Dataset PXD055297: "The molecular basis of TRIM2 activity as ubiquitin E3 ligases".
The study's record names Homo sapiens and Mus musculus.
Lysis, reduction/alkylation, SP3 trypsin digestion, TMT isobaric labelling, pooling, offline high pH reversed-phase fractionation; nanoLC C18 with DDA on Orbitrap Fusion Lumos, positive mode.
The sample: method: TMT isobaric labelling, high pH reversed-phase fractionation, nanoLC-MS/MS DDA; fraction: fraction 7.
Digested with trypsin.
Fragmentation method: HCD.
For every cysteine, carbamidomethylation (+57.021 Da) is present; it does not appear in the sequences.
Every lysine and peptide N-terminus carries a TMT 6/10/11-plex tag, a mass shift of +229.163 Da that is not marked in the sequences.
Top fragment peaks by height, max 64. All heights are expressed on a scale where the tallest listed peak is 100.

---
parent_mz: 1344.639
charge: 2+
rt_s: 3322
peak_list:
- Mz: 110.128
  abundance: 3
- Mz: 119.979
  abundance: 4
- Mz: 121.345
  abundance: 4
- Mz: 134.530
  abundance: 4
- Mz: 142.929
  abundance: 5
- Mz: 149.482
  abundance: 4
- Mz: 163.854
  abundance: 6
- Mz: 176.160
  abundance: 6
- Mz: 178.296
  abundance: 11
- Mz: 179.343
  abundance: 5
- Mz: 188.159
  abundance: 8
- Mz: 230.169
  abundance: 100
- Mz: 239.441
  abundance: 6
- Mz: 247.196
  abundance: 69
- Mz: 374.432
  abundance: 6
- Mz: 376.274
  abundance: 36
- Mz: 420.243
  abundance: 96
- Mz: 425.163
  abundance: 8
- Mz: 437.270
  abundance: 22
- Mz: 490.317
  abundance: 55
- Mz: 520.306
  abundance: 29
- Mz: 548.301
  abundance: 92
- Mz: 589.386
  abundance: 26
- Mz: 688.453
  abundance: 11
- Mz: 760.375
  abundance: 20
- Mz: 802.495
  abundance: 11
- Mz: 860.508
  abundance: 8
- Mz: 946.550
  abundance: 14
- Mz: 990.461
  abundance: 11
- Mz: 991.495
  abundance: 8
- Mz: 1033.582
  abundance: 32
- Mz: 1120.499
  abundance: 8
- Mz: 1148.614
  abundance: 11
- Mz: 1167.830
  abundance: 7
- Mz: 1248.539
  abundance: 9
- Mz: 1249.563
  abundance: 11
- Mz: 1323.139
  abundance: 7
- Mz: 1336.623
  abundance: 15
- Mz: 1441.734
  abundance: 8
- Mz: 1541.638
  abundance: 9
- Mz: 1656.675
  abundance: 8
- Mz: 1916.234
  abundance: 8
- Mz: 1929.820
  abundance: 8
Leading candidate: W[+3.9949]QPDTEEEYEDSSGNVVNK
Certainty: 90%
Next best: none in contention
Modified residues: oxidation to kynurenine on W1
Calculated monoisotopic mass: 2687.2604 Da
Explained intensity: 66%
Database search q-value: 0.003
Precursor neutral mass: 2687.263 Da
Order taken from the database: P3-D4, T5-E6, E7-E10, S13-G14
Matched peaks:
- intact tag, 230.169
- y1, 376.274
- b1, 420.243
- y2, 490.317
- a2, 520.306
- b2, 548.301
- y3, 589.386
- y4, 688.453
- b4, 760.375
- y5, 802.495
- y7, 946.550
- b6, 990.461
- y8, 1033.582
- y9, 1148.614